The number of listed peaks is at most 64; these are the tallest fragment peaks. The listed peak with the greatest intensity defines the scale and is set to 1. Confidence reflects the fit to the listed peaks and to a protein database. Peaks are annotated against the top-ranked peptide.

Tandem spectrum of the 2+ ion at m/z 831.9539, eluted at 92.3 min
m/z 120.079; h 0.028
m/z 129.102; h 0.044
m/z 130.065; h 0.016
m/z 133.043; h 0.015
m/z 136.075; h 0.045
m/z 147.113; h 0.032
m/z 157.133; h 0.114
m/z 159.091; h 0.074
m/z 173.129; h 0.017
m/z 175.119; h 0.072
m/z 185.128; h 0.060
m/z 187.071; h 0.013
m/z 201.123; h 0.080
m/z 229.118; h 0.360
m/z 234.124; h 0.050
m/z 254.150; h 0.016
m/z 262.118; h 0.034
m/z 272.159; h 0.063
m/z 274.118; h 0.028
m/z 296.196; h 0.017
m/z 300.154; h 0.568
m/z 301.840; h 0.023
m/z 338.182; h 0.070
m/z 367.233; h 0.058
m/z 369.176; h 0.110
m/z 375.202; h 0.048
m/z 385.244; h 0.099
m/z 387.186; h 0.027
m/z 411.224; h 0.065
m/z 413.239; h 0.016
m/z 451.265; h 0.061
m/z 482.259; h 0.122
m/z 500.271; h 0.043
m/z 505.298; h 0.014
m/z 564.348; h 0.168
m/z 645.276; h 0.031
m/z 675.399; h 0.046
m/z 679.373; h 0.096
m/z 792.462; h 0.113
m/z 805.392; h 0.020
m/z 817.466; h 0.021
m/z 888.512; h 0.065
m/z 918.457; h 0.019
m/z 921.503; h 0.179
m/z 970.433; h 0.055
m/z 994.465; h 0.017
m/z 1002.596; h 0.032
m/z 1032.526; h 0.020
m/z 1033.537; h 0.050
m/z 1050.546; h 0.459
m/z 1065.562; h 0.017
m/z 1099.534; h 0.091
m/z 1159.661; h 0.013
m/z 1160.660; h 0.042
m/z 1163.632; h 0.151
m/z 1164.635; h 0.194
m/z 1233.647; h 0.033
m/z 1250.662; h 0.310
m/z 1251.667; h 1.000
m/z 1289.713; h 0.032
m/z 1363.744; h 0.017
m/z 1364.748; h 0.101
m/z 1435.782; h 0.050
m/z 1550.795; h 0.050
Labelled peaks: y1 +R = 175.119 | y2 +Y = 338.182 | y3 +L = 451.265 | y4 +L = 564.348 | y5 +D = 679.373 | y6 +L = 792.462 | y7 +E = 921.503 | y8 +E = 1050.546 | y9 +I = 1163.632 | y10 +S = 1250.662 | y11 +I = 1363.744 | b2 +ID = 229.118 | b3 +A = 300.154 | b4 +I = 413.239 | b5 +S = 500.271 | y8-H2O = 1032.526 | b5-H2O = 482.259 | a2 = 201.123 | a3 = 272.159 | a4 = 385.244 | AI-CO internal = 157.133 | AI internal = 185.128 | DA internal = 187.071 | DAIS internal = 387.186 | imm(Y) = 136.075 | y9 M+1 = 1164.635
What it could be:
* IDAISIEELDLLYR (confidence 0.99)
PTMs: none | Molecular formula: C75H123N17O25 | Calculated monoisotopic mass: 1661.8876 Da | Intensity explained: 59% | Bond coverage: 12 of 13 | From protein: Ribosome-interacting GTPase 1 (SMACR_06440, A0A8S8ZH92) | Residues: 250-263 | Precursor neutral mass: 1661.893 Da | Order not fixed by the main ion series: I1-D2
Probable co-eluting peptide: NFLESALAAAGIGSTLK (2+), giving y1 = 147.113 | b2 = 262.118 | b3 = 375.202 | y5 = 505.298 | y7 = 675.399 | y10 = 888.512 | y13 = 1159.661

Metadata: Organism of origin: Sordaria macrospora. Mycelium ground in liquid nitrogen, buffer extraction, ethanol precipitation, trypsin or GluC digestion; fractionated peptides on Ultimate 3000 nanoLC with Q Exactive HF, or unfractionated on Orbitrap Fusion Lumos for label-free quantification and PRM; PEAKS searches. Conditions of this sample: strain: R19027 (wild type); genotype: wild type; genome: PRJNA391581; material: mycelium; time: 7 days; medium: BMM liquid medium; method: trypsin digestion, pH 8. The digesting enzyme was trypsin.